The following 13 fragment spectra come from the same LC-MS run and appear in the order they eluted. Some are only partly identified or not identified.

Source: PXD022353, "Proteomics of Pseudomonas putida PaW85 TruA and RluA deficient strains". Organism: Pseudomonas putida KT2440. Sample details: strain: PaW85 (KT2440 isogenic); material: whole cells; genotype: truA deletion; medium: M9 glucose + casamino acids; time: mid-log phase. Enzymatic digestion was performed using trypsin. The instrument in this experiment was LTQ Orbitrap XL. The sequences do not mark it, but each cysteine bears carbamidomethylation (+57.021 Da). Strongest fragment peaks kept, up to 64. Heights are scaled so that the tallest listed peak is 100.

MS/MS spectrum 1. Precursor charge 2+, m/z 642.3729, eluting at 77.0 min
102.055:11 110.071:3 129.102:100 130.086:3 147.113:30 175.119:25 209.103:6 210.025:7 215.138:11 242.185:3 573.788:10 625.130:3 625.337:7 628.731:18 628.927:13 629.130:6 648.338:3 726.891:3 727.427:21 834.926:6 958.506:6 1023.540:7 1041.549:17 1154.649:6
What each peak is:
mz,ion
147.113,y1 +K
727.427,y7
1041.549,y10 +GEQ
1154.649,y11 +L
242.185,b2 +KL
1023.540,b10
129.102,y1-H2O
130.086,y1-NH3
102.055,imm E
Peptide matches:
- KLGEQPVAEALK isolated at M+1 [strong, 90%]
Precursor neutral mass: 1282.731 Da (M+1 peak)
Order taken from the database: G3-Q5, P6-A10

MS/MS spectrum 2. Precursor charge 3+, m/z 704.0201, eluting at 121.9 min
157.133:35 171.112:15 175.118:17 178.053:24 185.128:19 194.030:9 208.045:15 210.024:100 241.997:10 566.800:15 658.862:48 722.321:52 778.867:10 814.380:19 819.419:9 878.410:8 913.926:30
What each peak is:
mz,ion
175.118,y1 +R
722.321,y13^2
778.867,y14^2 +L
814.380,y15^2 +A
878.410,y16^2 +Q
913.926,y17^2 +A
171.112,b2 +VA
Peptide matches:
- VAIAQALPEAVDN[Deamidated]GQGDRER [moderate, 70%]
- VAIAQALPEAVDNGQ[Deamidated]GDRER [very weak, 5%]
The peaks do not settle the modification site.
Precursor neutral mass: 2109.038 Da

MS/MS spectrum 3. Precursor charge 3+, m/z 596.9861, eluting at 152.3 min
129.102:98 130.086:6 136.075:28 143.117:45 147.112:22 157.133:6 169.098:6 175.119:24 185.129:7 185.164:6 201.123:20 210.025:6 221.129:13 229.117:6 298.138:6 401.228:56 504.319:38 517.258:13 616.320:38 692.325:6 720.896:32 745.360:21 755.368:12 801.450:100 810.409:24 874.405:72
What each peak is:
mz,ion
147.112,y1 +K
504.319,y4 +PFL
801.450,y7 +PAE
401.228,y7^2
517.258,b4
616.320,b5 +V
745.360,b6 +E
874.405,b7 +E
129.102,y1-H2O
130.086,y1-NH3
810.409,b7-CH4SO
169.098,int PA
201.123,int VE-CO
229.117,int VE
298.138,int PAE
Peptide matches:
- RM[Oxidation]VNVEELPAEPFLK isolated at M+1 [very strong, 99%]
Precursor neutral mass: 1787.936 Da (M+1 peak)
Order taken from the database: R1-N4, P9-E11, P12-L14

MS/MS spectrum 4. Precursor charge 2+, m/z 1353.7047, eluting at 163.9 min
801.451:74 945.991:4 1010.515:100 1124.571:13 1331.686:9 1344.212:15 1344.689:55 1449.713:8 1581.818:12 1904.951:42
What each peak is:
mz,ion
801.451,y8
1124.571,y11 +HAD
945.991,y17^2
1010.515,y18^2 +E
1581.818,b14
1904.951,b17 +HAD
1344.689,prec-NH3^2
Peptide matches:
- VTVSLADERWVPVEHADSNAGLLAR isolated at M+1 [weak, 60%]
Precursor neutral mass: 2705.395 Da (M+1 peak)

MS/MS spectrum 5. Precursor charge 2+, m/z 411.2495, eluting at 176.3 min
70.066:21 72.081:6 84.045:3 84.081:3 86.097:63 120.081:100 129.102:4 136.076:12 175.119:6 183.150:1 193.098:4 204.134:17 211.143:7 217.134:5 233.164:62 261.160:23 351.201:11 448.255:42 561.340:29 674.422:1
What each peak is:
mz,ion
204.134,y2 +GK
351.201,y3 +F
448.255,y4 +P
561.340,y5 +L
674.422,y6 +L
261.160,b2 +FL
129.102,y1-H2O
233.164,a2
183.150,int LP-CO
211.143,int LP
70.066,imm P
84.081,imm K-NH3
86.097,imm L/I
120.081,imm F
Peptide matches:
- FLLPFGK [very strong, 99%]
Precursor neutral mass: 820.484 Da
Order taken from the database: G6-K7

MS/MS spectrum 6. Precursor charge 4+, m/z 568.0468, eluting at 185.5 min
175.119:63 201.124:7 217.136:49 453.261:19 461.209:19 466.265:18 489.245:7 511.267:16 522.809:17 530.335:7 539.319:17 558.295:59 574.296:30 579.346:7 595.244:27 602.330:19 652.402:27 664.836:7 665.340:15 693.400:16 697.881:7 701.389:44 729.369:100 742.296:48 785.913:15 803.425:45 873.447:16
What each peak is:
mz,ion
530.335,y6
803.425,y9 +GTN[Deamidated]
466.265,y10^2 +K
522.809,y11^2 +I
579.346,y12^2 +I
693.400,y14^2 +DL
742.296,b6
201.124,y2-NH3
729.369,y8-NH3
595.244,b5-H2O
Peptide matches:
- HMGWTEAADLIIKGTN[Deamidated]GAIAAK [moderate, 80%]
Precursor neutral mass: 2268.158 Da

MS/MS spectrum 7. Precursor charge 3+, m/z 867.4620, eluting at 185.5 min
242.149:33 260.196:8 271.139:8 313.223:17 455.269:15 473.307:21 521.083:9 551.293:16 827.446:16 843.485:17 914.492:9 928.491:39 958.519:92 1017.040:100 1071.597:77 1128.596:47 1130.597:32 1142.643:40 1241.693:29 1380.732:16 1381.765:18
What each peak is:
mz,ion
260.196,y2 +LK
473.307,y4 +NV
843.485,y7 +EQI
958.519,y8 +D
1071.597,y9 +L
1142.643,y10 +A
914.492,b8
Peptide matches:
- TKQQLDSLTQADQALDEQINVLK isolated at M+1 [strong, 90%]
Precursor neutral mass: 2599.364 Da (M+1 peak)
Order taken from the database: T1-L8, T9-Q13, E17-I19, N20-V21, L22-K23

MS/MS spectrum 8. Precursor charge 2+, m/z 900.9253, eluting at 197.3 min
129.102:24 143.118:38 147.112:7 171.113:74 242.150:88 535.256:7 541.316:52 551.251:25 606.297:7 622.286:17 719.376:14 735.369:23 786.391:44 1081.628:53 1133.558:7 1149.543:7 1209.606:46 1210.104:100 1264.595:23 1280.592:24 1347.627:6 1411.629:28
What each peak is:
mz,ion
147.112,y1 +K
551.251,y5
622.286,y6 +A
735.369,y7 +L
1149.543,y11
1280.592,y12 +M
1411.629,y13 +M
171.113,b2 +AV
242.150,b3 +A
129.102,y1-H2O
1347.627,y13-CH4SO
143.118,a2
Peptide matches:
- AVAFMMDDALLAGEM[Oxidation]AK isolated at M+1 [very strong, 98%]
Precursor neutral mass: 1799.836 Da (M+1 peak)
Order taken from the database: A1-V2, D7-L10, G13-A16

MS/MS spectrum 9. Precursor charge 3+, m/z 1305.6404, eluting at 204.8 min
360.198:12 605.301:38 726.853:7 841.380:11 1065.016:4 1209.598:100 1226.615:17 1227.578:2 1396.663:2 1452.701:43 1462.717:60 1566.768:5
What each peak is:
mz,ion
360.198,y3 +QGR
1209.598,y12
605.301,y12^2
1452.701,y14 +GW
726.853,y14^2
1226.615,y24^2
1462.717,b13
Peptide matches:
- GQIEVDEAYRTTVPNIYGAGDVIGWPSLASAAHDQGR isolated at M+1 [weak, 60%]
Precursor neutral mass: 3913.899 Da (M+1 peak)

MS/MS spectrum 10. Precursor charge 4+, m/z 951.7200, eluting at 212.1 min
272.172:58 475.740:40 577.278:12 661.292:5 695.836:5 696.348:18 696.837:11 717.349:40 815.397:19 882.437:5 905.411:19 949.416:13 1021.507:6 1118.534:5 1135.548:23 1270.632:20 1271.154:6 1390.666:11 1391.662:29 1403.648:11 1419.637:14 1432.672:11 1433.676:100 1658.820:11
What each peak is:
mz,ion
577.278,y5
475.740,y8^2 +PYI
1021.507,y9 +A
1135.548,y10 +N
1658.820,y15
1270.632,y23^2
949.416,b9
1118.534,y10-NH3
661.292,b6-NH3
Peptide matches:
- IDQASYEAALAEPLNASYHVPTPEVNAPYIAEMAR isolated at M+2 [weak, 40%]
- IDEASYQAALAEPLNASYHVPTPEVNAPYIAEMAR isolated at M+2 [very weak, 20%]
The fragments do not clearly separate these candidates.
Precursor neutral mass: 3802.851 Da (M+2 peak)

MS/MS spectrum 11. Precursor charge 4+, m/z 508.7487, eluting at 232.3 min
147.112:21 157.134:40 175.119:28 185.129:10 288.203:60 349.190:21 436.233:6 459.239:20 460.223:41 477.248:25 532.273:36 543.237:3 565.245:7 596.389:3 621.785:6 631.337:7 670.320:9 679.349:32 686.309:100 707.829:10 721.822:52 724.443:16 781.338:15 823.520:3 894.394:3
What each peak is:
mz,ion
147.112,y1 +K
349.190,y3 +AM
477.248,y4 +Q
460.223,y8^2
459.239,y4-H2O
Peptide matches:
- LNLEPDTASNGEEALQAMK isolated at M+1 [weak, 55%]
Precursor neutral mass: 2030.966 Da (M+1 peak)

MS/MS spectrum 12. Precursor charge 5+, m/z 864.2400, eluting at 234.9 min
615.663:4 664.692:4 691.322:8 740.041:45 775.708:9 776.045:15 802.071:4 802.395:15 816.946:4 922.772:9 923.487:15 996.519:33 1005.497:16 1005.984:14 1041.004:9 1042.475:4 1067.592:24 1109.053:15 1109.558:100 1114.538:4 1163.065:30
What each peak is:
mz,ion
1067.592,y11
1005.497,y18^2
1041.004,y19^2 +A
1114.538,y20^2 +F
1163.065,y21^2 +P
775.708,y21^3
691.322,b6
816.946,b15^2
615.663,b17^3 +PD
996.519,b18^2 +F
664.692,b18^3
776.045,y21^3 M+1
Peptide matches:
- NRHPADGKKPITIFGPDFPFAFDDWLEHPAGLGSIPAER isolated at M+1 [weak, 60%]
Precursor neutral mass: 4316.164 Da (M+1 peak)

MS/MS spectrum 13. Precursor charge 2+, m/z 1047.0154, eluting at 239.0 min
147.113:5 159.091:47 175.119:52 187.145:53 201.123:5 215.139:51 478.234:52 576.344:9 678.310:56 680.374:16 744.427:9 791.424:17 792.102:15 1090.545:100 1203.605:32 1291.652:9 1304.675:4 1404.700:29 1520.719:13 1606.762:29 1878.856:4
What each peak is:
mz,ion
147.113,y1 +K
478.234,y4 +AME
678.310,y6 +AE
1090.545,y10
1404.700,y13 +NSI
1606.762,y15 +SD
1878.856,y18 +SAN
215.139,b2 +TI
187.145,a2
201.123,int IS
Peptide matches:
- TISANSDNSIGEIIAEAMEK [strong, 90%]
Precursor neutral mass: 2092.016 Da
Order taken from the database: T1-I2, S3-N5, S6-D7, N8-I10, G11-I14, A15-E16, A17-E19